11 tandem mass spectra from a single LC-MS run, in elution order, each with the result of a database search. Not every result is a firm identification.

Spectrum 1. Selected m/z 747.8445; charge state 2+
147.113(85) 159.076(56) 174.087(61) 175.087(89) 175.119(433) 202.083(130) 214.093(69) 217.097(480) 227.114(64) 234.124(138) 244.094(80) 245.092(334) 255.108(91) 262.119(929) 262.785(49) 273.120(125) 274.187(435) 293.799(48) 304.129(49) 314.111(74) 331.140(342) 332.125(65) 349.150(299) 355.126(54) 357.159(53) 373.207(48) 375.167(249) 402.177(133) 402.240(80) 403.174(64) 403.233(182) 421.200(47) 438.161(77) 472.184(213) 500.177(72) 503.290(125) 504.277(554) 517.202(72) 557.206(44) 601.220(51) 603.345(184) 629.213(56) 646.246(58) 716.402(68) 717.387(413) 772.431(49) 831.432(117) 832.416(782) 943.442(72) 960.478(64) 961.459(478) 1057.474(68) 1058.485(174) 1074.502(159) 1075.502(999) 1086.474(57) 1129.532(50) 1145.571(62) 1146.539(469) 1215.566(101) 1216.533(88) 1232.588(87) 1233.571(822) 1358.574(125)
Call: FNSANEDNVTQ(+0.98)VR (very high)
Mass error: -0.1 ppm | Protein's organism: Rattus norvegicus | Observed mass: 1493.674 Da | Residues whose order the peaks leave open: F1-N2
Interpreted peaks:
int SA: 159.076
int NS-CO: 174.087
y1: 175.119
int NS: 202.083
a2: 234.124
int NE: 244.094
b2-NH3: 245.092
int NSA-H2O: 255.108
b2: 262.119
int NSA: 273.120
y2: 274.187
b3-H2O: 331.140
b3-NH3: 332.125
b3: 349.150
b4-H2O: 402.177
y3: 403.233
y4: 504.277
b5-NH3: 517.202
y5: 603.345
b6-NH3: 646.246
y6: 717.387
y7: 832.416
y8-H2O: 943.442
y8: 961.459
y9: 1075.502
y10: 1146.539
y11-H2O: 1215.566
y11: 1233.571

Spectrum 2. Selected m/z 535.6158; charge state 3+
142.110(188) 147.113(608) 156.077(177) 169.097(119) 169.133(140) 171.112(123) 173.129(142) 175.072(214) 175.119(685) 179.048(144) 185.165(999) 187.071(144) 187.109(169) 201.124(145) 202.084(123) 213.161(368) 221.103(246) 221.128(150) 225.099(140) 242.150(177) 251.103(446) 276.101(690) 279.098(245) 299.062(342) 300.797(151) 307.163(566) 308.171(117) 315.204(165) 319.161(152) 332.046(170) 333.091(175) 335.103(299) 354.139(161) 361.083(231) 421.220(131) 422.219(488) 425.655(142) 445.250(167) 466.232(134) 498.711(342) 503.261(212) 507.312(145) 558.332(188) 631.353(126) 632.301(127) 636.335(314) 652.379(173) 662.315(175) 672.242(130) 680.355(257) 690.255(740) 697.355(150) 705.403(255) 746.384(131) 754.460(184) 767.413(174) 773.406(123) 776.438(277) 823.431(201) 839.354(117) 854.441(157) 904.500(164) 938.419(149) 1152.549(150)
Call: TN(+0.98)HPLHQAFLQAAR (high)
Mass error: +2.3 ppm | Observed mass: 1603.826 Da | Residues whose order the peaks leave open: T1-H3, P4-H6, Q11-A13
Interpreted peaks:
y1: 175.119
b3: 354.139
y4: 445.250
y5: 558.332
y6: 705.403
y7: 776.438
y8: 904.500

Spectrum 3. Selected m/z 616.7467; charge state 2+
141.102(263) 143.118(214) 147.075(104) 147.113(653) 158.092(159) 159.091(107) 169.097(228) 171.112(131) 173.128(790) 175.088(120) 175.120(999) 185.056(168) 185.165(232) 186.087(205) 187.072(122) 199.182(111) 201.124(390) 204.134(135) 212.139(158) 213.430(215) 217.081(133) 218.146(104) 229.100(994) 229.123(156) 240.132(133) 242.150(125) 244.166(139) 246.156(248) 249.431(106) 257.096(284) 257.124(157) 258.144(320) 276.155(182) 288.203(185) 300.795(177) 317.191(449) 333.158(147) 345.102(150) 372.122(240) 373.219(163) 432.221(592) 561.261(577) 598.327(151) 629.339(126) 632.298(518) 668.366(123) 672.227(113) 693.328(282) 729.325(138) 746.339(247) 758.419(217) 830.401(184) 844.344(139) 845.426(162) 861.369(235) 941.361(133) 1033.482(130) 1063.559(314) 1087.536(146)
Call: C(+39.99)LDDNAEDAAR (moderate)
Observed mass: 1231.479 Da
Interpreted peaks:
y1-NH3: 158.092
y1: 175.120
int NA: 186.087
int DA: 187.072
a2: 229.100
y2: 246.156
b2: 257.096
y3: 317.191
int DDN: 345.102
b3: 372.122
y4: 432.221
y5: 561.261
y6: 632.298
b6: 672.227
y7: 746.339
y8-NH3: 844.344
y8: 861.369

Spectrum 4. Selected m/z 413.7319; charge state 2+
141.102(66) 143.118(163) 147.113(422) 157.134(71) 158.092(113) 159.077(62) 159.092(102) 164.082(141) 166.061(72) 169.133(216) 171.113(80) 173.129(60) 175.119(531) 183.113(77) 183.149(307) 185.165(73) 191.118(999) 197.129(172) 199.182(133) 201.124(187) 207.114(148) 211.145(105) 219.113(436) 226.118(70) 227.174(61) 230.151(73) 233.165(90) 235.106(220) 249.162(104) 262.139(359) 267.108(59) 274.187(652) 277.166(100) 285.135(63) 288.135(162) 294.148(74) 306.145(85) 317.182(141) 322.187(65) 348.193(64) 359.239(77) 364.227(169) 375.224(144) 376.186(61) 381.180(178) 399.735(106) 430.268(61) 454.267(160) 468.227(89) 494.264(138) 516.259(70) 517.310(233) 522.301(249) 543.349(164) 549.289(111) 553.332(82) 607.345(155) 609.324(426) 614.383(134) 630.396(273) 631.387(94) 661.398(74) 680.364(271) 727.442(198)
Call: FALISM(+15.99)K at M+1 (very high)
Protein's organism: Rattus norvegicus | Observed mass: 825.449 Da (M+1 peak) | Residues whose order the peaks leave open: F1-A2
Interpreted peaks:
y1: 147.113
a2: 191.118
b2: 219.113
y2-CH4SO: 230.151
y2: 294.148
y3-CH4SO: 317.182
y3: 381.180
y4-CH4SO: 430.268
y4: 494.264
y5-CH4SO: 543.349
y5: 607.345

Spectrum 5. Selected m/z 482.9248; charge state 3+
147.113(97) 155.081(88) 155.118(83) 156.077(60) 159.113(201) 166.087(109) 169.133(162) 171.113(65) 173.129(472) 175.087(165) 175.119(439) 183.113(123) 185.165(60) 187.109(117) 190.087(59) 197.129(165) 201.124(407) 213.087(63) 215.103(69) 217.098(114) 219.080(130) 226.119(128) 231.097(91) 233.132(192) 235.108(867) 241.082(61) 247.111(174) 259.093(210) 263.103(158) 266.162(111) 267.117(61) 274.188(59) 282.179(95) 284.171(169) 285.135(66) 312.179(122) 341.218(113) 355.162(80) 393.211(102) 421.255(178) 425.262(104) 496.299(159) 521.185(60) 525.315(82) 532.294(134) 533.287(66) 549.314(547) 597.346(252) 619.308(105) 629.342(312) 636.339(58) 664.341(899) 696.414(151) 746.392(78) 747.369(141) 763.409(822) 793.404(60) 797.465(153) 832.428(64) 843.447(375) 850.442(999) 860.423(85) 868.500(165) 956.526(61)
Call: GSVVM(+15.99)IPSYALHR at M+1 (high)
Observed mass: 1445.753 Da (M+1 peak) | Residues whose order the peaks leave open: G1-M5, S8-Y9
Interpreted peaks:
y1: 175.119
b3-H2O: 226.119
y2: 312.179
y3: 425.262
y4: 496.299
y6: 746.392
y7: 843.447
y8: 956.526

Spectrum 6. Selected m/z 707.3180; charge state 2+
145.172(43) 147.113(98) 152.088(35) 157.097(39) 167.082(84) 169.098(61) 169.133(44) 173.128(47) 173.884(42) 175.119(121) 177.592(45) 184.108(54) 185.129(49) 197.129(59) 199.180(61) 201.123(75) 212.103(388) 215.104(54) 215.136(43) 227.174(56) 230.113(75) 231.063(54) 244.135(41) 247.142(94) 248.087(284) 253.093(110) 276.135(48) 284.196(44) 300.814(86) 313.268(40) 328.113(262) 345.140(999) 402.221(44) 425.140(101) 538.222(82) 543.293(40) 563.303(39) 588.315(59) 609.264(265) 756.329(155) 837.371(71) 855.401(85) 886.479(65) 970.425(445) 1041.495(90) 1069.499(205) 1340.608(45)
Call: DHGDLAFVDVPND (very high)
Mass error: +0.4 ppm | Protein's organism: Rattus norvegicus | Observed mass: 1412.621 Da | Residues whose order the peaks leave open: D1-H2, G3-D4, N12-D13
Interpreted peaks:
int VP-CO: 169.133
int PN-CO: 184.108
int LA: 185.129
int VP: 197.129
int PN: 212.103
int VD: 215.104
y2-NH3: 231.063
int FV: 247.142
y2: 248.087
b2: 253.093
y3-NH3: 328.113
y3: 345.140
b4: 425.140
b5: 538.222
b6: 609.264
b7: 756.329
b8: 855.401
b9: 970.425
a10: 1041.495
b10: 1069.499

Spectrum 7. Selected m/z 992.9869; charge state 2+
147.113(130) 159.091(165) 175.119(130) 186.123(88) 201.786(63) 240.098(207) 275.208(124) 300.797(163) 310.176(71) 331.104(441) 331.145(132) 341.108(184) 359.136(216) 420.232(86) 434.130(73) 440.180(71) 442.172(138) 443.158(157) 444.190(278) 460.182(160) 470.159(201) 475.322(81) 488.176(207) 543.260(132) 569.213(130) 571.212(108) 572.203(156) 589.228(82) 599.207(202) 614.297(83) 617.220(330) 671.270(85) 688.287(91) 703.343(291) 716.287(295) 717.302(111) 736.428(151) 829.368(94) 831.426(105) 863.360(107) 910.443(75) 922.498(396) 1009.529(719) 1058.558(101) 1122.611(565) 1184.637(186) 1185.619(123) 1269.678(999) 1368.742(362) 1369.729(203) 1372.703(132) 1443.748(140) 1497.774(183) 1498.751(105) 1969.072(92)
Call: FD(-18.01)GGEEVFLSGEFNSLKK (moderate) / FDGGE(-18.01)EVFLSGEFNSLKK (very low)
Protein's organism: Rattus norvegicus | Observed mass: 1983.959 Da
Interpreted peaks for the first candidate:
y1: 147.113
y2: 275.208
int D(-18.01)GGE: 341.108
b4: 359.136
a5: 460.182
b5-H2O: 470.159
y4: 475.322
b5: 488.176
a6: 589.228
b6-H2O: 599.207
b6: 617.220
b7: 716.287
y6: 736.428
b8: 863.360
y17-H2O^2: 910.443
y8: 922.498
y9: 1009.529
y10: 1122.611
y11: 1269.678
y12: 1368.742
y13: 1497.774

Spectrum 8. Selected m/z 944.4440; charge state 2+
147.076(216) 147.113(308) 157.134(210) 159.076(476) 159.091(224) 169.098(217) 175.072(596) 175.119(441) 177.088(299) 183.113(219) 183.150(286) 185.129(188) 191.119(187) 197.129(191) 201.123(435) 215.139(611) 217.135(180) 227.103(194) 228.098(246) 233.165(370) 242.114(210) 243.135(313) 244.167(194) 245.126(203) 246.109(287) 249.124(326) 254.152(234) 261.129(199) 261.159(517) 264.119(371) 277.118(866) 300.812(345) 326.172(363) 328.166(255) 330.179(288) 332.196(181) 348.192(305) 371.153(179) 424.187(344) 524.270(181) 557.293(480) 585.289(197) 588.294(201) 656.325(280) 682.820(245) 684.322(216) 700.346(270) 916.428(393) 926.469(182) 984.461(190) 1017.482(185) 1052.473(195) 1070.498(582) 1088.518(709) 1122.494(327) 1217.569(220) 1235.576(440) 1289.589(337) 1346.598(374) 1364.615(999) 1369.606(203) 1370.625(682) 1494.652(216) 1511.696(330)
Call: ELTEEK(+57.02)ETAFEFLSSA (low) / ELTEEKE(+57.02)TAFEFLSSA (very low) / ELTEE(+57.02)KETAFEFLSSA (very low) / ELTE(+57.02)EKETAFEFLSSA (very low)
Observed mass: 1886.873 Da
Interpreted peaks for the first candidate:
y2-H2O: 159.076
y2: 177.088
a2: 215.139
b2: 243.135
y3-H2O: 246.109
y3: 264.119
b3-H2O: 326.172
int FLS: 348.192
int FEF: 424.187
y5: 524.270
b11^2: 682.820
b7: 916.428
b8: 1017.482
b9-H2O: 1070.498
b9: 1088.518
b10-H2O: 1217.569
b10: 1235.576
b11-H2O: 1346.598
b11: 1364.615
b12-NH3: 1494.652
b12: 1511.696

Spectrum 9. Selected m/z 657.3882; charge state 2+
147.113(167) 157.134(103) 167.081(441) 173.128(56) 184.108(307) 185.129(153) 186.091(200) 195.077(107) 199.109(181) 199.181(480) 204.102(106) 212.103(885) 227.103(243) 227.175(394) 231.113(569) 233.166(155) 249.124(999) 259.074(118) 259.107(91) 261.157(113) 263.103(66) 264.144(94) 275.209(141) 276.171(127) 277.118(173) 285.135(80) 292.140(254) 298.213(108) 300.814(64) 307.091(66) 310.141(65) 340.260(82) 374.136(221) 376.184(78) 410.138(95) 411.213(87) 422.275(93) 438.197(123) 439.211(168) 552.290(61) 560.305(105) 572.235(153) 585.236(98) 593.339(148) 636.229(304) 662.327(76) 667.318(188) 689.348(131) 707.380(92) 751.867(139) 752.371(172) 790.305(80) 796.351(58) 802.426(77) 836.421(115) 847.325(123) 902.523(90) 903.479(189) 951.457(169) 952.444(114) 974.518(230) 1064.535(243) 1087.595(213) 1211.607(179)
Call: LLLATIEAIN(+0.98)GGK (very high)
Mass error: +1.2 ppm | Protein's organism: Rattus norvegicus | Observed mass: 1312.762 Da | Residues whose order the peaks leave open: A8-I9
Interpreted peaks:
y1: 147.113
a2: 199.181
b2: 227.175
y3: 261.157
b3: 340.260
y4: 376.184
y6: 560.305
y7: 689.348
y8: 802.426
y9: 903.479
y10: 974.518
y11: 1087.595

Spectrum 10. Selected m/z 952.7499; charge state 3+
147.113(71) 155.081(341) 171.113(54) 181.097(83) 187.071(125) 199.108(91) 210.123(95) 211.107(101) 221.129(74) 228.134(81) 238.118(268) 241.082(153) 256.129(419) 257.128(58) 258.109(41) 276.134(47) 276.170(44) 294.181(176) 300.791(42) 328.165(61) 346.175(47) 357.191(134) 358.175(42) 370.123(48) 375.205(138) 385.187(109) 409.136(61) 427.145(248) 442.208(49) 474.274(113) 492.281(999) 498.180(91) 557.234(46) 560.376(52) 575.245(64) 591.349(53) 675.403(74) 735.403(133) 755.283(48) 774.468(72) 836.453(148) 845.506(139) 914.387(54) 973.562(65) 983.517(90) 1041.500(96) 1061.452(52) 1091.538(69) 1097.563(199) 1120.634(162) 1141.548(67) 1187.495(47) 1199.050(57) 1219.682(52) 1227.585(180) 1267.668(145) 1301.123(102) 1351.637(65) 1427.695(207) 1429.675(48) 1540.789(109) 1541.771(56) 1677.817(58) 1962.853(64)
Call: QEEGAQEMDC(+57.02)NDETVFQAVDTALKK (high)
Mass error: -10.9 ppm | Observed mass: 2855.228 Da | Residues whose order the peaks leave open: Q1-E2, E3-V15, T21-K24
Interpreted peaks:
y1: 147.113
b2-NH3: 241.082
b2: 258.109
b3-NH3: 370.123
b4-NH3: 427.145
b5-NH3: 498.180
y5: 560.376
y6: 675.403
b7-NH3: 755.283
y7: 774.468
y8: 845.506
y9: 973.562
y10: 1120.634

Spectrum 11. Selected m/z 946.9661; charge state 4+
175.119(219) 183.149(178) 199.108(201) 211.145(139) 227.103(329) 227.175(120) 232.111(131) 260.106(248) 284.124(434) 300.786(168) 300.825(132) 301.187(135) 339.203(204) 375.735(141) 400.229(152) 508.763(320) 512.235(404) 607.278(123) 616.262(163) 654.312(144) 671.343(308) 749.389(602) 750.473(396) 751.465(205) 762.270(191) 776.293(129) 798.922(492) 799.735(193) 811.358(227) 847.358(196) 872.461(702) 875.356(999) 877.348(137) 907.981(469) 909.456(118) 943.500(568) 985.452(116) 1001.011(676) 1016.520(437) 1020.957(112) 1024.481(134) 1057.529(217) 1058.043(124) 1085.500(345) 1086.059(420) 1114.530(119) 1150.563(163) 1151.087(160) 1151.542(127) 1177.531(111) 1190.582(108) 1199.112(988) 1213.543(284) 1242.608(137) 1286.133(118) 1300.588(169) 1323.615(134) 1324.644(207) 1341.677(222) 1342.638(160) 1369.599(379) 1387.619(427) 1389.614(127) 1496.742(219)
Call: VC(+57.02)SM(+15.99)MHLPLQSSPEGLDAAFVGVPLDTGTSNRPGAR at M+1 (low) / VC(+57.02)SMM(+15.99)HLPLQSSPEGLDAAFVGVPLDTGTSNRPGAR at M+1 (low)
Protein's organism: Rattus norvegicus | Observed mass: 3783.835 Da (M+1 peak)
Interpreted peaks for the first candidate:
y1: 175.119
int LP-CO: 183.149
int PE-CO: 199.108
int LP: 211.145
int PE: 227.103
a2: 232.111
b2: 260.106
int PEG: 284.124
int PLQ: 339.203
y4: 400.229
y10^2: 508.763
int PEGLD: 512.235
b10^2: 607.278
y13^2: 671.343
y15^2: 749.389
b6: 762.270
y16^2: 798.922
y24^3: 799.735
b7-CH4SO: 811.358
a7: 847.358
y17^2: 872.461
b7: 875.356
y18^2: 907.981
y19^2: 943.500
b18^2: 985.452
y20^2: 1001.011
y10: 1016.520
b19^2: 1020.957
b9: 1085.500
y22^2: 1086.059
y11-NH3: 1114.530
y23^2: 1150.563
y24-NH3^2: 1190.582
y24^2: 1199.112
b10: 1213.543
y25^2: 1242.608
y26^2: 1286.133
b11: 1300.588
b12-CH4SO: 1323.615
y13-NH3: 1324.644
y13: 1341.677
b12-H2O: 1369.599
b12: 1387.619

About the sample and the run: The sample analysed here came from Rattus norvegicus. The study asks how long-term dietary disulfiram changes the liver proteome in relation to its anti-obesity effects. Male Sprague-Dawley rats were fed standard diet alone or supplemented with a low or high dose of disulfiram for 12 weeks (8 per group). Livers were analysed by label-free proteomics. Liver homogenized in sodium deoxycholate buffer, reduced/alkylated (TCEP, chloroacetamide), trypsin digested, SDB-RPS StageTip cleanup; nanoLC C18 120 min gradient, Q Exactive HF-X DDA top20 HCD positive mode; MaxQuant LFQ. For digestion, trypsin was used. Fragmentation | HCD.